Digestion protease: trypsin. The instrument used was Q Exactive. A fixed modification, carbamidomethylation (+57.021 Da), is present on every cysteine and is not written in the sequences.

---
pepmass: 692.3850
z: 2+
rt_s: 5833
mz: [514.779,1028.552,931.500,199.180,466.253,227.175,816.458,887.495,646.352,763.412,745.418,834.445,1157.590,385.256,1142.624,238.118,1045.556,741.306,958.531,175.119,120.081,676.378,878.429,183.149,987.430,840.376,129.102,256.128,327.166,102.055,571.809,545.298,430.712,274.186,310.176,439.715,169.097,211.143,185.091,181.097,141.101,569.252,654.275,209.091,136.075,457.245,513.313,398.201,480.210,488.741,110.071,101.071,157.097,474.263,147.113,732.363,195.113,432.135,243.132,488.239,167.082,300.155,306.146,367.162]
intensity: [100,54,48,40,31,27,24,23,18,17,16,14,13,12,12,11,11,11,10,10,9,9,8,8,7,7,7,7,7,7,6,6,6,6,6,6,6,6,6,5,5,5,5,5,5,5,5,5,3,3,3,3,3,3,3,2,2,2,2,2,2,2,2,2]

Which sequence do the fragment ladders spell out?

The precursor at m/z 692.3850 with charge 2+ has a neutral mass of 1382.755 Da.

y ions in order from the C-terminus, measured from water plus a proton (19.018):
y1 175.119: +156.101 = R
y3 385.256: +210.137 = tentatively L/I + P, order unknown
y4 513.313: +128.057 = Q
y5 676.378: +163.065 = Y
y6 763.412: +87.034 = S
y7 834.445: +71.033 = A
y8 931.500: +97.055 = P
y9 1028.552: +97.052 = P
y10 1157.590: +129.038 = E
Intact peptide (MH+) less the final y ion: 226.17 = a mass that would fit L/I + L/I

The steps fix {226.17}EPPASYQ{210.137}R, where a mass stands for residues that they leave open.

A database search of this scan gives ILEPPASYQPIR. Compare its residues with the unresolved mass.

- IL: calculated 226.168, observed 226.17
- PI: calculated 210.137, observed 210.137
Peptide mass: 1382.756 Da (calculated).

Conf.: confident, 99%
Peak annotations: 514.779 [y(9) 2+] | 1028.552 [y(9)] | 931.500 [y(8)] | 199.180 [a(2)] | 466.253 [y(8) 2+] | 227.175 [b(2)] | 763.412 [y(6)] | 834.445 [y(7)] | 1157.590 [y(10)] | 385.256 [y(3)] | 238.118 [int(PAS-H2O)] | 175.119 [y(1)] | 676.378 [y(5)] | 183.149 [int(PI-CO)] | 256.128 [int(PAS)] | 102.055 [imm E] | 169.097 [int(PA)] | 211.143 [int(PI)] | 141.101 [int(PA-CO)] | 136.075 [imm Y] | 457.245 [y(8)-H2O 2+] | 513.313 [y(4)] | 101.071 [imm Q] | 195.113 [int(PP)] | 243.132 [int(LE)]